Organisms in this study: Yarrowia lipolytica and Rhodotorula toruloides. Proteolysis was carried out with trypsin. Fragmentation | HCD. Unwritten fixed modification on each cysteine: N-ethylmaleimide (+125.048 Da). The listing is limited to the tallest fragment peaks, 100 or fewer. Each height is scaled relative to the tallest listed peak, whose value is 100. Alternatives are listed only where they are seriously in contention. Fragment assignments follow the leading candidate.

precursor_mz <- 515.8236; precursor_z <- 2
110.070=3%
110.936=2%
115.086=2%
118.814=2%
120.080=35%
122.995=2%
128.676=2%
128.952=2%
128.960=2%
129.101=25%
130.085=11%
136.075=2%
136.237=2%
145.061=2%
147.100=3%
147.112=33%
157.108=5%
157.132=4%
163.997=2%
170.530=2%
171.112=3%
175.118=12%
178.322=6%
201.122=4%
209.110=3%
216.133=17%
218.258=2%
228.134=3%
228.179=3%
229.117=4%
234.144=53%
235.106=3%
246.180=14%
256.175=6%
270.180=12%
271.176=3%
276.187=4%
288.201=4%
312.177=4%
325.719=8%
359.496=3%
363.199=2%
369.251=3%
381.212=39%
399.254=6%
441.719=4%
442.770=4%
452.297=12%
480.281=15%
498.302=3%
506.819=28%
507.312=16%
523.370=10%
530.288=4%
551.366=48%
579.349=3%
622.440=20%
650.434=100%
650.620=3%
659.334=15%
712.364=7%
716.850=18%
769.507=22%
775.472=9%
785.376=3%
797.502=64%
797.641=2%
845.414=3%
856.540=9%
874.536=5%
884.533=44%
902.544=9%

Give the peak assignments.
y1 +K at 147.112, y2 +S at 234.144, y3 +F at 381.212, y4 +V at 480.281, y5 +V at 579.349, y7 +PV at 775.472, y8 +V at 874.536, b2 +RV at 256.175, b4 +PV at 452.297, b5 +V at 551.366, b5++ at 276.187, b6 +V at 650.434, b6++ at 325.719, b7 +F at 797.502, b7++ at 399.254, b8 +S at 884.533, b8++ at 442.770, y1-H2O at 129.101, y1-NH3 at 130.085, y2-H2O at 216.133, y3-H2O at 363.199, a2 at 228.179, a5 at 523.370, a6 at 622.440, a7 at 769.507, a8 at 856.540, prec-H2O++ at 506.819, prec-NH3++ at 507.312, internal FS at 235.106, F immonium at 120.080

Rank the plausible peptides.
RVPVVVFSK (confidence 0.99)